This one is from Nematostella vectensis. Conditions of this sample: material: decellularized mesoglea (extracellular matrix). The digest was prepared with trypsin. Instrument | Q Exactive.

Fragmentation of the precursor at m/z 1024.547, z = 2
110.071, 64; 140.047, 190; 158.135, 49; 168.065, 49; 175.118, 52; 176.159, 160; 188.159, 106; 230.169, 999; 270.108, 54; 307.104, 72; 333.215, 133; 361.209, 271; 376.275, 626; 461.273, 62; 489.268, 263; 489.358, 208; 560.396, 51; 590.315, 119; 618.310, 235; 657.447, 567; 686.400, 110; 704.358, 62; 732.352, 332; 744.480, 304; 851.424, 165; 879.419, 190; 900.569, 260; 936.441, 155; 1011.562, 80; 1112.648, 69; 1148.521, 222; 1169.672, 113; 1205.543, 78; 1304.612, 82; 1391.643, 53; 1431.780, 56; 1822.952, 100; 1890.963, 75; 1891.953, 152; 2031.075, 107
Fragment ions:
ion	m/z
tag ion	230.169
y(1)	376.275
y(4)	657.447
b(4)	732.352
y(5)	744.480
b(1)	361.209
b(2)	489.268
y(7)	900.569
b(3)	618.310
b(8)	1148.521
y(2)	489.358
b(5)	879.419
a(5)	851.424
b(6)	936.441
a(1)	333.215
a(3)	590.315
y(10)	1169.672
b(10)	1304.612
b(9)	1205.543
y(9)	1112.648
a(4)	704.358
a(2)	461.273
internal-GPD	270.108
b(11)	1391.643
y(3)	560.396
First choice: [TMT6plex]-MQENFGPDGVSPALK[TMT6plex]
P(correct): 99%
Calculated monoisotopic mass: 2047.0814 Da
Cleavages seen: 13 of 14
Protein: Dystroglycan 1 (NEMVEDRAFT_v1g244701, A7SEJ5)
Residues: 1605-1619
Protein's organism: Nematostella vectensis
Precursor neutral mass: 2047.079 Da